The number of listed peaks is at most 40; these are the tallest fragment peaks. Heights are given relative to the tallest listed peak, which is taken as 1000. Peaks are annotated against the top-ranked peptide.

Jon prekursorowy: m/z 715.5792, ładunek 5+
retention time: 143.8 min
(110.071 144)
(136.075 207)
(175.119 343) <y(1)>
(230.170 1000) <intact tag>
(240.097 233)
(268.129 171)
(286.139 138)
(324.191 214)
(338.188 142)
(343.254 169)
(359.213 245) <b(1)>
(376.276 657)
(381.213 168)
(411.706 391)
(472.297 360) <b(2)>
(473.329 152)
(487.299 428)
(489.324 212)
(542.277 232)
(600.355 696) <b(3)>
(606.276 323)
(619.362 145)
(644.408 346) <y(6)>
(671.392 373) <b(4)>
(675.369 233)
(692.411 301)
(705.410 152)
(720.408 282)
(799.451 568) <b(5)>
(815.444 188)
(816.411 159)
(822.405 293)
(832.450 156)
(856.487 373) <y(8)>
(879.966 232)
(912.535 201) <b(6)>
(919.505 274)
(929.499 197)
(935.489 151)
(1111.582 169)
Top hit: (tmt)-ELQAQLQEQQVQVEMDM(ox)SK(tmt)PDLTAALR (prob. 0.50); or (tmt)-ELQAQLQEQQVQVEM(ox)DMSK(tmt)PDLTAALR (prob. 0.40)
Neutral mass: 3572.860 Da
Probably mixed in: (tmt)-GAM(ox)GIM(ox)LVYDITNEK(tmt) (3+, m/z 715.72): 376.276 -> y(1), 619.362 -> y(3), 675.369 -> b(5), 720.408 -> y(4), 822.405 -> b(6), 935.489 -> b(7), 1111.582 -> y(7)

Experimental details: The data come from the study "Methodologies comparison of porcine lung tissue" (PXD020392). Species of origin: Sus scrofa domesticus. Sample details: material: lung tissue; tmt mix: control and hydrogen sulfide inhalation lung samples; fraction: fraction 4. The proteins had been digested by trypsin. Fragmentation was carried out by HCD, with Orbitrap Fusion Lumos as the instrument.